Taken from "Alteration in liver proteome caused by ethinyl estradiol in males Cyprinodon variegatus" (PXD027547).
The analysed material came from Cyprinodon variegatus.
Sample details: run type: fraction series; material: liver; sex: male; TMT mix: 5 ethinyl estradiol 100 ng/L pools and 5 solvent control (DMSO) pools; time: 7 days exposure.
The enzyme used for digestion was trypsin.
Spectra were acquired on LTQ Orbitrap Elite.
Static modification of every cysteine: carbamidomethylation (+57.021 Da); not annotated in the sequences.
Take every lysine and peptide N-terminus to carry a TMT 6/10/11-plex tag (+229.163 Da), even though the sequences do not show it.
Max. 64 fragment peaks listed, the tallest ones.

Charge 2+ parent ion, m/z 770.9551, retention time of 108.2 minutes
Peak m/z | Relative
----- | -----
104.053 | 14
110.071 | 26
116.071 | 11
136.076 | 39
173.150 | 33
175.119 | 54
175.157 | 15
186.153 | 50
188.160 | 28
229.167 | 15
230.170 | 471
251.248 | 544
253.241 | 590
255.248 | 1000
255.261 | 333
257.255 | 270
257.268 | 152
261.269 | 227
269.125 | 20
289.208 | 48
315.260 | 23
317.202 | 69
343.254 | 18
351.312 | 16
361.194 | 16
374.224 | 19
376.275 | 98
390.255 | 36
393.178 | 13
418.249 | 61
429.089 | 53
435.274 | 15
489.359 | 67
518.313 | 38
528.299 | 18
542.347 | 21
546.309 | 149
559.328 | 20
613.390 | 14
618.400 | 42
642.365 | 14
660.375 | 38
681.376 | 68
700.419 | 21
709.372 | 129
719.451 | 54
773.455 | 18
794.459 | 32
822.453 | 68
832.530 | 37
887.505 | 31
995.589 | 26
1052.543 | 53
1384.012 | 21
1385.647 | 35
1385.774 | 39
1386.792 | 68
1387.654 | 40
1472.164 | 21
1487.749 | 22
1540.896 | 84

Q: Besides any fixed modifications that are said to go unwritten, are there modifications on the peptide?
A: No modifications to list.

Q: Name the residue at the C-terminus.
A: It is lysine (K).

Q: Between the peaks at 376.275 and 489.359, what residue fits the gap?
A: The step is 113.084; leucine or isoleucine (L/I) has residue mass 113.084 and matches it.

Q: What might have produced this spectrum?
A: STQYLTELK (99%)

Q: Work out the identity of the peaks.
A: y1 at 376.275, y2 at 489.359, y3 at 618.400, y4 at 719.451, y5 at 832.530, y6 at 995.589, b1 at 317.202, b2 at 418.249, b3 at 546.309, b4 at 709.372, b5 at 822.453, b7 at 1052.543, b3-H2O at 528.299, a1 at 289.208, a2 at 390.255, a3 at 518.313, a4 at 681.376, a5 at 794.459, precursor at 1540.896, immonium Y at 136.076, tag ion at 230.170